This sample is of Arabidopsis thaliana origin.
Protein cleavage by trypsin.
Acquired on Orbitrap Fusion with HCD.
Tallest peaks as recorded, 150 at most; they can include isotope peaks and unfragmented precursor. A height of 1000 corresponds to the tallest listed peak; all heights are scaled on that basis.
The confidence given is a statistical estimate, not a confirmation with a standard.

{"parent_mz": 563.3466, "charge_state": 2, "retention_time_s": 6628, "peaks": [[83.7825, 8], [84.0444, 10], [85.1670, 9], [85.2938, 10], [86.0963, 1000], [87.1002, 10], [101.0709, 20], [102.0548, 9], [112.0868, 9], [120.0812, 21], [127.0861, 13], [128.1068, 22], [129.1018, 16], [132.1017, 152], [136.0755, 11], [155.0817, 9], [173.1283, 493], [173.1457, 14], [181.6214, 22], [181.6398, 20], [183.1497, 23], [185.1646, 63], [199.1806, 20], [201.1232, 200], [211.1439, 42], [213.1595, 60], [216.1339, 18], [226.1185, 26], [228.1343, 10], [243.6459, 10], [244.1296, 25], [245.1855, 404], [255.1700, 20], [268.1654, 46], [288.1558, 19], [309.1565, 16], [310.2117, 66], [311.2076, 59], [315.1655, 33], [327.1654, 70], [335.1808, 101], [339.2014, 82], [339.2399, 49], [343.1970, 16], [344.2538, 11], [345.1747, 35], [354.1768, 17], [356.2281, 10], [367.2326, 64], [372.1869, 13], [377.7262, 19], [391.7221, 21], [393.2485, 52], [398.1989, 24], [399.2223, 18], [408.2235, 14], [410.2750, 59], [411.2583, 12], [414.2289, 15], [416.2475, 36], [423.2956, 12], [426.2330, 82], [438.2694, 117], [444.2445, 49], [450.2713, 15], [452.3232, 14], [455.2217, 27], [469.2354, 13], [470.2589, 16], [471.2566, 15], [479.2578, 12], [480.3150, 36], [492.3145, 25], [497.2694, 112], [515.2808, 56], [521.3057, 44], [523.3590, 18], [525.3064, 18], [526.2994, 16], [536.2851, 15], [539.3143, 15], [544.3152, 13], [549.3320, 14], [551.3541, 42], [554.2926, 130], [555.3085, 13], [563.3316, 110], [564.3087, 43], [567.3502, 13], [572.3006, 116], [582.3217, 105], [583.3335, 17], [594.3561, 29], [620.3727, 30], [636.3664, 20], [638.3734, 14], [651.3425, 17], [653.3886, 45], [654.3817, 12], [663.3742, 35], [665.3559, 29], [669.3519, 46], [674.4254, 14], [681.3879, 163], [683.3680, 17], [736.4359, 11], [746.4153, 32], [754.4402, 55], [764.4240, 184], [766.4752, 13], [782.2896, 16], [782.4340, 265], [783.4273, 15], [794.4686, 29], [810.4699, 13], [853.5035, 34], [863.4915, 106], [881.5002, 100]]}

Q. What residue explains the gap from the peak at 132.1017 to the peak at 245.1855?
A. Spacing 113.0838 -> leucine or isoleucine (L/I), residue mass 113.0841.

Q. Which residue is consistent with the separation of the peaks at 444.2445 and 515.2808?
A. The match is alanine (A): gap 71.0363, residue mass 71.0371.

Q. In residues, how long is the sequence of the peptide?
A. A total of 12 residues.

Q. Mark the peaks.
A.
L/I immonium: 86.0963
L/I immonium isotope: 87.1002
internal GP-CO: 127.0861
y1: 132.1017
internal GP: 155.0817
a2: 173.1283
internal PL-CO: 183.1497
internal LV-CO: 185.1646
b2: 201.1232
internal PL: 211.1439
internal LV: 213.1595
internal AGP: 226.1185
internal GVA: 228.1343
internal VSG: 244.1296
y2: 245.1855
internal GPL: 268.1654
b3: 288.1558
internal PLV: 310.2117
internal SGVA: 315.1655
b4-H2O: 327.1654
internal AGPL: 339.2014
internal VSGV: 343.1970
y3: 344.2538
b4: 345.1747
internal GPLV: 367.2326
a5: 416.2475
internal PLVI: 423.2956
b5-H2O: 426.2330
b5: 444.2445
b6-H2O: 497.2694
b6: 515.2808
b7-H2O: 554.2926
b7: 572.3006
b8-H2O: 651.3425
b8: 669.3519
a9: 754.4402
b9-H2O: 764.4240
b9: 782.4340
b10-H2O: 863.4915
b10: 881.5002

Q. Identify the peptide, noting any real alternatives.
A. TVSGVAGPLVIL
Conf.: 0.99

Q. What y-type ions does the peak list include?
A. y1, y2 and y3.